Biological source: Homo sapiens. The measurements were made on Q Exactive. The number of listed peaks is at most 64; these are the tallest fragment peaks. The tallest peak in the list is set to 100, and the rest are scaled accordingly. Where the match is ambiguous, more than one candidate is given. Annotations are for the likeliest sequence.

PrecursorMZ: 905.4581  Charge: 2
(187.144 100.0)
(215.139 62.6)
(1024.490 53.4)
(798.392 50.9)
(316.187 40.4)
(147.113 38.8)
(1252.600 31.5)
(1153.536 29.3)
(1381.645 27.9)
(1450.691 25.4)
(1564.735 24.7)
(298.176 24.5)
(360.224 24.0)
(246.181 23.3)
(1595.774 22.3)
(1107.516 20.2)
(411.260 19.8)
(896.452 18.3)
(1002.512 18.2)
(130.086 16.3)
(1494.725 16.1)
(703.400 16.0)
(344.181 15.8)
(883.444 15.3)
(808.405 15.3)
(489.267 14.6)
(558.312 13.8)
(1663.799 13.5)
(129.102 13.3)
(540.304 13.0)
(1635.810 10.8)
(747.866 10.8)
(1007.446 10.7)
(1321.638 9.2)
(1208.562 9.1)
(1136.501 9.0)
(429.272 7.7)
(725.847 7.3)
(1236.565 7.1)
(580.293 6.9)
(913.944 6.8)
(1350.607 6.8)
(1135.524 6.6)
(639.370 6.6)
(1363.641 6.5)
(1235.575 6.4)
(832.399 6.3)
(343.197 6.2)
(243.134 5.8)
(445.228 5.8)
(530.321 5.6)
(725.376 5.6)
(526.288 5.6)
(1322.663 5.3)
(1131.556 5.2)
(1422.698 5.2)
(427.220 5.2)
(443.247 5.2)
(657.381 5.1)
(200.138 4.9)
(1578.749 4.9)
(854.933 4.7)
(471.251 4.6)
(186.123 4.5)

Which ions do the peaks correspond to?
147.113 [y1], 246.181 [y2], 725.376 [y7], 1153.536 [y10], 1252.600 [y11], 298.176 [b2], 411.260 [b3], 1564.735 [b13], 1663.799 [b14], 832.399 [b14 2+], 129.102 [y1-H2O], 130.086 [y1-NH3], 580.293 [y5-NH3], 1135.524 [y10-H2O], 1136.501 [y10-NH3], 1235.575 [y11-NH3], 1381.645 [y12-H2O], 1494.725 [y13-H2O], 747.866 [y13-H2O 2+], 1635.810 [a14], 896.452 [precursor-H2O 2+], 360.224 [internal-VLF], 1236.565 [y11-NH3 isotope]

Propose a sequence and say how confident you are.
[Acetyl]-RVLFVKGY[Phospho]AGT[Phospho]GLVK, confident, 99%

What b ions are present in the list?
b2, b3, b13 and b14.